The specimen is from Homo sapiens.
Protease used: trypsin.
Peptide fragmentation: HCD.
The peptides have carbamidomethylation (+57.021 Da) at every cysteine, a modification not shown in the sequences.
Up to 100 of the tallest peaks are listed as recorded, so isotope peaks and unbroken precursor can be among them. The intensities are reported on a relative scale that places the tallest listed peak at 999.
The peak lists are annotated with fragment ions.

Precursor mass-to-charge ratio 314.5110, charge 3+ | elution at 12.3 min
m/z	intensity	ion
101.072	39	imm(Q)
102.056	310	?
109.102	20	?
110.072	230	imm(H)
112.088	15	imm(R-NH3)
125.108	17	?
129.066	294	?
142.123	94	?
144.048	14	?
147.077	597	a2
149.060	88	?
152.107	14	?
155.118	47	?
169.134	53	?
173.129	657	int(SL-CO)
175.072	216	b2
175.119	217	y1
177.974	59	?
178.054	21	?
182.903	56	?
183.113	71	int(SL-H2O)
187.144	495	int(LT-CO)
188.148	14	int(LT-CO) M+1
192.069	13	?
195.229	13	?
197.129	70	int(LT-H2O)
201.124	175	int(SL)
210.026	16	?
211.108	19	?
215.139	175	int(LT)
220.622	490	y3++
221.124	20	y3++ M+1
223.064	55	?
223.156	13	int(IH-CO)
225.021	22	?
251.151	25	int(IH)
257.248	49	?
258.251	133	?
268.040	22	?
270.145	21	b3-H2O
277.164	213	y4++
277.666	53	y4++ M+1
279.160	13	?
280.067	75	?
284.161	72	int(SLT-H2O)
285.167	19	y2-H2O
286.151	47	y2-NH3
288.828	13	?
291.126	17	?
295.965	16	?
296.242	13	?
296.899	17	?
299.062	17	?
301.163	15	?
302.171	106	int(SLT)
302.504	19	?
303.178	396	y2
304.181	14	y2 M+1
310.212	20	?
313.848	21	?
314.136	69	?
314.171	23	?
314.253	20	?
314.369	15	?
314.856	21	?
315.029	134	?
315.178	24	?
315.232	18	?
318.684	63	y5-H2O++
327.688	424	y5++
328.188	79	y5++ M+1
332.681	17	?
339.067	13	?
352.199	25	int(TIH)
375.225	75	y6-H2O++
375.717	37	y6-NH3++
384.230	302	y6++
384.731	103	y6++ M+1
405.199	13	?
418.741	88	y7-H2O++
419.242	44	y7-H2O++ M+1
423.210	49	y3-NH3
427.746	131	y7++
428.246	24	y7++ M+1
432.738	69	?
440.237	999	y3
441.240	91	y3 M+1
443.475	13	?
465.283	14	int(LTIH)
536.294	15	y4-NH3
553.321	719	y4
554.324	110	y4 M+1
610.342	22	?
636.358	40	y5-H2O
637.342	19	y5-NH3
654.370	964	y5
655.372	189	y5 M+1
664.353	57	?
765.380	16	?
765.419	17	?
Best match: SSLTIHQR 50%; alternatively SSLTLHQR 50%
Precursor neutral mass: 940.511 Da